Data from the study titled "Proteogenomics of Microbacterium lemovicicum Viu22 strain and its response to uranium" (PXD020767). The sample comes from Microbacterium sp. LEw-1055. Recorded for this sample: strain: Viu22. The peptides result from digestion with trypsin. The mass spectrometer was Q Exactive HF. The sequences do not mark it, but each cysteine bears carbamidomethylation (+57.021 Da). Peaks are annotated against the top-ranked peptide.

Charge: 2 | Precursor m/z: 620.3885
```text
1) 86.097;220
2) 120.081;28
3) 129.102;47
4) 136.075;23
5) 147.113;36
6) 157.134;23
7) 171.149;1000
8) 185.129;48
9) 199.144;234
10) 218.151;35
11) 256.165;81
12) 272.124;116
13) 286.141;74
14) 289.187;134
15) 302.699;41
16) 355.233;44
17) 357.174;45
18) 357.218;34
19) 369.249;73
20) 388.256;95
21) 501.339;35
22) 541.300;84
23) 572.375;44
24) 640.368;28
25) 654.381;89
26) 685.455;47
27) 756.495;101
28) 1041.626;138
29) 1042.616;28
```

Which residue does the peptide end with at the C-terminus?
Lysine, written K.

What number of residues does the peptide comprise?
It contains 13 residues.

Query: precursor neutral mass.
Using (m/z − 1.00728) × 2, the mass is 1238.762 Da.

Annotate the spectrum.
ion	m/z
y1+	147.113
y2+	218.151
y3+	289.187
y4+	388.256
y5+	501.339
y6+	572.375
y7+	685.455
y8+	756.495
y11+	1041.626
b2+	199.144
b3+	256.165
y1-H2O+	129.102
a2+	171.149
internal LA-CO	157.134
internal LA	185.129
internal VGD	272.124
internal GDL	286.141
internal ALVA	355.233
internal GDLA	357.174
internal LALA	369.249
immonium L/I	86.097

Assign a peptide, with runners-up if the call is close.
1. VVGDLALALVAAK (confidence 99%)

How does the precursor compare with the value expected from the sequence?
Error in ppm: +2.1 (calculated m/z 620.3872).

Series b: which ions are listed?
b2 and b3.